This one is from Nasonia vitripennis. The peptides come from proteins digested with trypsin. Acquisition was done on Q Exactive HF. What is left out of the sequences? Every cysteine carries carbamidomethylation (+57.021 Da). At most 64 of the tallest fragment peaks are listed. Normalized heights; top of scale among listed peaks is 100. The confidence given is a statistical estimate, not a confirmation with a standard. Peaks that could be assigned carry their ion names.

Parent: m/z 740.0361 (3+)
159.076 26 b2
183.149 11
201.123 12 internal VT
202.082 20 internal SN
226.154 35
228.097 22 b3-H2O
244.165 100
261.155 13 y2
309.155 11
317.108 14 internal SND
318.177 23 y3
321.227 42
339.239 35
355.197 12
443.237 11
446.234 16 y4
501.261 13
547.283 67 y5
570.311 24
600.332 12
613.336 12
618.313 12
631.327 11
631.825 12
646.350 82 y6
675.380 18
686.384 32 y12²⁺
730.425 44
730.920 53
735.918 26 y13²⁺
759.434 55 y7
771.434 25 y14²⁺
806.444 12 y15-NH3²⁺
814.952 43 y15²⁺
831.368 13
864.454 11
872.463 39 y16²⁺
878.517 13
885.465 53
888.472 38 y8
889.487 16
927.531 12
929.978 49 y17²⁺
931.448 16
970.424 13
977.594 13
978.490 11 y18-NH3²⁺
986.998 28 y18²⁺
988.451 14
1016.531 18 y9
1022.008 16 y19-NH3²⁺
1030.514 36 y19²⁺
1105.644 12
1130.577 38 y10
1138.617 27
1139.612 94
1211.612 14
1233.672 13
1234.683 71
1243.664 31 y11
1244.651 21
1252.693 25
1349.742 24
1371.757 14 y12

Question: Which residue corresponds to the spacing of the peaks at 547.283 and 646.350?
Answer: The residue matching the gap of 99.067 is valine (V), residue mass 99.068.

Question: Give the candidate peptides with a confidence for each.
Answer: ASSNDDSAVKINQEIVTQGNK [99%]